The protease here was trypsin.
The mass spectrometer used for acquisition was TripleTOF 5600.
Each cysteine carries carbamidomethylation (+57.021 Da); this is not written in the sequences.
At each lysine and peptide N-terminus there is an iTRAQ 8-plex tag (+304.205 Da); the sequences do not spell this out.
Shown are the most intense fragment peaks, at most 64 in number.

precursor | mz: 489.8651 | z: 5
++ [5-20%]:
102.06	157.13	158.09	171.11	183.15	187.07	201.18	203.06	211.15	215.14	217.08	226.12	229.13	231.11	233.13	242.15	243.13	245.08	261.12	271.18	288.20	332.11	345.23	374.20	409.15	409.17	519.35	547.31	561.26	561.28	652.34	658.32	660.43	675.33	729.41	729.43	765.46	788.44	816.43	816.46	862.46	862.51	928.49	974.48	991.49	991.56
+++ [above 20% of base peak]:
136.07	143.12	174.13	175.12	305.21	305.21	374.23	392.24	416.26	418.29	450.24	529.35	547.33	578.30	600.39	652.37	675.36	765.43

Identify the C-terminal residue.
R, that is, arginine.

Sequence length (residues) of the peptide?
Residues: 19.

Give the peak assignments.
136.07  Y immonium
392.24  b(1)
675.36  y(6)
175.12  y(1)
450.24  y(4)
652.37  b(3)
578.30  y(5)
158.09  y(1)-NH3
765.46  b(4)
102.06  E immonium
561.28  y(5)-NH3
229.13  y(2)-NH3
928.49  b(5)
788.44  y(7)

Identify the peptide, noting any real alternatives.
1) SPYLYPLYGLGELPQGFAR [0.99]